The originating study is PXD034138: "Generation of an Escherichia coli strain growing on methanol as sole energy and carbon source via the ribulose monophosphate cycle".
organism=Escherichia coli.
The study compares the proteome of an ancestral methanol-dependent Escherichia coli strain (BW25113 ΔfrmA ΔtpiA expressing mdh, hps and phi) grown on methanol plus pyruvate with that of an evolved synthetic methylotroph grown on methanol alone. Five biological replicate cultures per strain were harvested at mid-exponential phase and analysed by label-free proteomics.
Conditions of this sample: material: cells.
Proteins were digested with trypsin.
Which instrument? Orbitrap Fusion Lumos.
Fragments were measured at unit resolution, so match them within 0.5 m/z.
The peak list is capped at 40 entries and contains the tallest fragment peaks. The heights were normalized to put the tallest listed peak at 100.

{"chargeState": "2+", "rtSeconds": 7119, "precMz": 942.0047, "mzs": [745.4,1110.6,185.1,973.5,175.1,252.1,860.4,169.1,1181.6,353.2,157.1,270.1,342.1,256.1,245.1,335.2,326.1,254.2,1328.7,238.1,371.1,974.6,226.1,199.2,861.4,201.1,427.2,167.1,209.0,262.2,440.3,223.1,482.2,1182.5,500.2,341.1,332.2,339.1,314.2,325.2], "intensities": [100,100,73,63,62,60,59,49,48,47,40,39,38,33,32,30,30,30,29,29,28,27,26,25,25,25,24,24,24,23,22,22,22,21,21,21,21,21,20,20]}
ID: PSPATTFAHLDATVVLSR 99%
Chemical formula: C84H135N23O26
Precursor error: -0.0 ppm
Backbone bonds with an ion: 10 of 17
Organism: Escherichia coli
Measured neutral mass: 1881.995 Da
Residues the ladder does not order: P1-S2, P3-A4, A12-L16
Identified fragments:
175.1	y1
262.2	y2
745.4	y7
860.4	y8
973.5	y9
1110.6	y10
1181.6	y11
1328.7	y12
185.1	b2
353.2	b4
245.1	y2-NH3
167.1	b2-H2O
335.2	b4-H2O
157.1	a2
254.2	a3
325.2	a4
861.4	y8 M+1
974.6	y9 M+1
1182.5	y11 M+1